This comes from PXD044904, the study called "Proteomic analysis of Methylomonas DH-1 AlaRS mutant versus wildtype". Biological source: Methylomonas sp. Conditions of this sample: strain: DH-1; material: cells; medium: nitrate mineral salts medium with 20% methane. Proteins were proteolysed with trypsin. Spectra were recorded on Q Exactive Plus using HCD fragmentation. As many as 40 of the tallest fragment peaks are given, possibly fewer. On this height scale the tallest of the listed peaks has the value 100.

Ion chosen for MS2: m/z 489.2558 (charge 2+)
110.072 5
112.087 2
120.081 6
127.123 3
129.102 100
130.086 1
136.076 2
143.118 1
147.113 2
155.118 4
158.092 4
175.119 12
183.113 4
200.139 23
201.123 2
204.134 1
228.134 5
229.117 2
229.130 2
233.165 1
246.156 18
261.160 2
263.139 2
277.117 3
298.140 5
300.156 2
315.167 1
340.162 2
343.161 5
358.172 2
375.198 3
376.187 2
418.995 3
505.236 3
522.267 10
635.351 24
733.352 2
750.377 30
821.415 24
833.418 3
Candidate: [+57.0215]-VADLFEAR (probable, 85%) or something else (unlikely, 15%)
Precursor error: -0.8 ppm
Bonds covered: 7 of 7
Precursor neutral mass: 976.497 Da
Order not shown by the fragments: none
What each peak is: 112.087 Imm-R-NH3; 120.081 Imm-F; 129.102 a1; 158.092 y1-NH3; 175.119 y1; 200.139 a2; 201.123 internal DL-CO; 228.134 b2; 229.117 internal DL; 229.130 y2-NH3; 233.165 internal LF-CO; 246.156 y2; 261.160 internal LF; 277.117 internal FE; 300.156 internal ADL; 315.167 a3; 343.161 b3; 358.172 y3-NH3; 375.198 y3; 376.187 internal DLF; 505.236 y4-NH3; 522.267 y4; 635.351 y5; 733.352 y6-NH3; 750.377 y6; 821.415 y7